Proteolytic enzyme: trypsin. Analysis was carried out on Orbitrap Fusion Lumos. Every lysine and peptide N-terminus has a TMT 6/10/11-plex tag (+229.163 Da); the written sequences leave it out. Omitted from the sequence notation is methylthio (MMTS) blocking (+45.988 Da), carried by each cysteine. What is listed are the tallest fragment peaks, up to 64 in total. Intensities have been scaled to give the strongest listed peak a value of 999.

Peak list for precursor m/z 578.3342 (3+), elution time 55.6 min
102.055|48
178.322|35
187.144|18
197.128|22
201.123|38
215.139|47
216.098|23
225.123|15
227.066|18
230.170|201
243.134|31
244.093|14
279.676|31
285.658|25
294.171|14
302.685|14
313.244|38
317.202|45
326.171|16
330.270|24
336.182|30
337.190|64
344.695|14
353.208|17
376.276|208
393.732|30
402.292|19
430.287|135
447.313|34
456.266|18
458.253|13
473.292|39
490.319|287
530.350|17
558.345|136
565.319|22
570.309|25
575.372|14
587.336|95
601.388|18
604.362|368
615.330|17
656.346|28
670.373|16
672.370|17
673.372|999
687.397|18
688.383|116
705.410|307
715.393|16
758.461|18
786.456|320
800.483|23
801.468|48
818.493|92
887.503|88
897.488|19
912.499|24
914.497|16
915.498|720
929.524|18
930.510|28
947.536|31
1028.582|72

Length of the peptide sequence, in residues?
Residues: 11.

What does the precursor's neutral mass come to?
Taking the proton mass 1.00728 off the m/z and then multiplying by 3 gives 1731.981 Da.

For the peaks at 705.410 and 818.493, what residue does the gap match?
A difference of 113.083 is observed; it matches leucine or isoleucine (L/I), residue mass 113.084.

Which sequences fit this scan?
  SLQDLQ(+0.98)LTNNK (confidence 0.99)

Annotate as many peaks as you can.
y1	376.28
y2	490.32
y3	604.36
y3 2+	302.69
y4	705.41
y4 2+	353.21
y5	818.49
y6	947.54
b1	317.20
b2	430.29
b3	558.35
b4	673.37
b5	786.46
b6	915.50
b7	1028.58
y2-NH3	473.29
y3-NH3	587.34
y3-NH3 2+	294.17
y4-H2O	687.40
y4-NH3	688.38
y4-NH3 2+	344.70
y5-H2O	800.48
y5-NH3	801.47
y6-H2O	929.52
y6-NH3	930.51
b4-NH3	656.35
b6-H2O	897.49
a2	402.29
a3	530.35
a5	758.46
a6	887.50
int LT-CO	187.14
int LT-H2O	197.13
int LT	215.14
int TN	216.10
int LQ(+0.98)	243.13
int QD	244.09
whole tag	230.17

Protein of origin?
Lumican (Lum, P51885), residues 138 to 148.

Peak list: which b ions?
b1, b2, b3, b4, b5, b6 and b7.

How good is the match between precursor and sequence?
Theory gives m/z 578.3330; the error is then +2.0 ppm.